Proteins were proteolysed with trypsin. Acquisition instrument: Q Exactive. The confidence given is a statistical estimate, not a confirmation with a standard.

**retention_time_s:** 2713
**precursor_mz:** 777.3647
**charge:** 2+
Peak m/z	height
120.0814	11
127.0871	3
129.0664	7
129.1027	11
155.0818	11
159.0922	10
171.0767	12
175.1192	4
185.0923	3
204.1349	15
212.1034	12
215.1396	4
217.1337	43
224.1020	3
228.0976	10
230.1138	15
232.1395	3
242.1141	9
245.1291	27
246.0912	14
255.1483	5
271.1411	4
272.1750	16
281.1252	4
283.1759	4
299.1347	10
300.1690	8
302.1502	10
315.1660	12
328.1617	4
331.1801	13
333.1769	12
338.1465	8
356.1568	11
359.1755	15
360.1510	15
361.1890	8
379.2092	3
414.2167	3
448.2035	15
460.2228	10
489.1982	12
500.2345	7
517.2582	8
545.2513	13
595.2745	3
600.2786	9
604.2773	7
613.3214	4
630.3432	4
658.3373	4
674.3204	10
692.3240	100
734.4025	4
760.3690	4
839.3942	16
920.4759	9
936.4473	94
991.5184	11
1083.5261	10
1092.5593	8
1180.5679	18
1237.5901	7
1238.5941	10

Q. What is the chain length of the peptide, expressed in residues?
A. It contains 15 residues.

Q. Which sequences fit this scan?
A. AGSTGPFPFPFDEGK 0.85; or AGTSGPFPFPFDEGK 0.10
The order of two neighbouring residues is in doubt.

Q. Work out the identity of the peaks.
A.
120.0814 immonium F
127.0871 int GP-CO
129.0664 b2
129.1027 y1-H2O
155.0818 int GP
204.1349 y2
217.1337 int PF-CO
245.1291 int PF
299.1347 b4-H2O
302.1502 int GPF
315.1660 y3-H2O
333.1769 y3
356.1568 b5-H2O
448.2035 y4
489.1982 int PFDE
595.2745 y5
600.2786 b7-H2O
604.2773 int PFPFD
674.3204 y6-H2O
692.3240 y6
839.3942 y7
936.4473 y8
1083.5261 y9
1180.5679 y10
1237.5901 y11
1238.5941 y11 isotope
Probably mixed in: MTTQTAWQNLFGR/2 at m/z 777.38, with y1 175.1192, y2 232.1395, y3 379.2092, y7 920.4759, y8 991.5184, y9 1092.5593